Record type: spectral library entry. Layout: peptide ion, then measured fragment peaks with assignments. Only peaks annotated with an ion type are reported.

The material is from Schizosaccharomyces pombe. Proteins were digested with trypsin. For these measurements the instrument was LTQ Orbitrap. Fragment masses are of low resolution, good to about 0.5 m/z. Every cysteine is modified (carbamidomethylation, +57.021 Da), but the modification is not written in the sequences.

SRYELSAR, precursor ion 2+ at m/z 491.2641
175.10 / 31 [y1]
227.10 / 28 [b2-NH3]
244.09 / 21 [b2]
333.14 / 15 [y3]
390.29 / 8 [b3-NH3]
446.31 / 83 [y4]
447.42 / 22 [y4 isotope]
482.04 / 85 [parent-H2O^2+]
536.24 / 53 [b4]
537.32 / 13 [b4 isotope]
575.31 / 27 [y5]
649.45 / 29 [b5]
736.29 / 70 [b6]
737.41 / 36 [b6 isotope]
738.36 / 100 [y6]
739.51 / 32 [y6 isotope]
789.43 / 9 [b7-H2O]
807.41 / 55 [b7]
808.51 / 17 [b7 isotope]
How sure: 99%

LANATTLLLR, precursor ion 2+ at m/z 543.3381
175.11 / 4 [y1]
184.98 / 5 [b2]
288.19 / 14 [y2]
299.07 / 4 [b3]
342.14 / 5 [a4]
370.17 / 13 [b4]
401.35 / 19 [y3]
442.42 / 21 [y8-H2O^2+]
451.34 / 9 [y8^2+]
453.22 / 5 [b5-H2O]
471.32 / 7 [b5]
514.40 / 16 [y4]
534.49 / 100 [parent-H2O^2+]
554.38 / 3 [b6-H2O]
555.25 / 3 [b6-NH3]
572.30 / 3 [b6]
615.42 / 30 [y5]
616.52 / 3 [y5 isotope]
668.30 / 5 [b7-NH3]
685.33 / 4 [b7]
716.49 / 53 [y6]
717.50 / 7 [y6 isotope]
780.44 / 3 [b8-H2O]
781.35 / 6 [b8-NH3]
787.52 / 15 [y7]
798.37 / 6 [b8]
901.55 / 47 [y8]
902.61 / 7 [y8 isotope]
911.42 / 7 [b9]
972.53 / 4 [y9]
How sure: 99%